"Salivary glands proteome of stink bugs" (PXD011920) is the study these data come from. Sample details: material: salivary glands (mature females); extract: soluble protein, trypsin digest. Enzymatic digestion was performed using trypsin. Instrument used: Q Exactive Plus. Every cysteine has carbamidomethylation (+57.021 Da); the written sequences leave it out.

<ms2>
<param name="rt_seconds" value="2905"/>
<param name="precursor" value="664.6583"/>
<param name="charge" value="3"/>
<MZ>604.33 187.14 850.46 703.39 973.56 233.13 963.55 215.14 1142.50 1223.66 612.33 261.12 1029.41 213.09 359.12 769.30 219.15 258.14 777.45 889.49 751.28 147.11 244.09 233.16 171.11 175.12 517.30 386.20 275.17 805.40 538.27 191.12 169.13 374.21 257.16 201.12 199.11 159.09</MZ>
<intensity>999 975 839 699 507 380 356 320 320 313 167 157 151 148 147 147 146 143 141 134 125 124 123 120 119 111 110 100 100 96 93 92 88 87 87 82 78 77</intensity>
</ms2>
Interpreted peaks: 147.11 (y1+ +K) | 275.17 (y2+ +Q) | 517.30 (y4+ +LE) | 604.33 (y5+ +S) | 703.39 (y6+ +V) | 850.46 (y7+ +F) | 963.55 (y8+ +L) | 1223.66 (y10+ +PY) | 612.33 (y10++) | 244.09 (b3+ +GAD) | 359.12 (b4+ +D) | 769.30 (b8+) | 1029.41 (b10+ +PY) | 1142.50 (b11+ +L) | 257.16 (y2-H2O+) | 258.14 (y2-NH3+) | 386.20 (y3-H2O+) | 751.28 (b8-H2O+) | 171.11 (internal PT-CO) | 199.11 (internal PT) | 201.12 (internal SL) | 213.09 (internal DP) | 233.13 (internal PY-CO) | 261.12 (internal PY) | 374.21 (internal PYL)
Possible sequences:
- GADDPDPTPYLFVSLEQK [0.99]
PTMs: none | Mass error: +0.3 ppm | Matched intensity: 68% | Bond coverage: 10 of 17 | Residues the ladder does not order: G1-D3, P5-T8, P9-Y10, L15-E16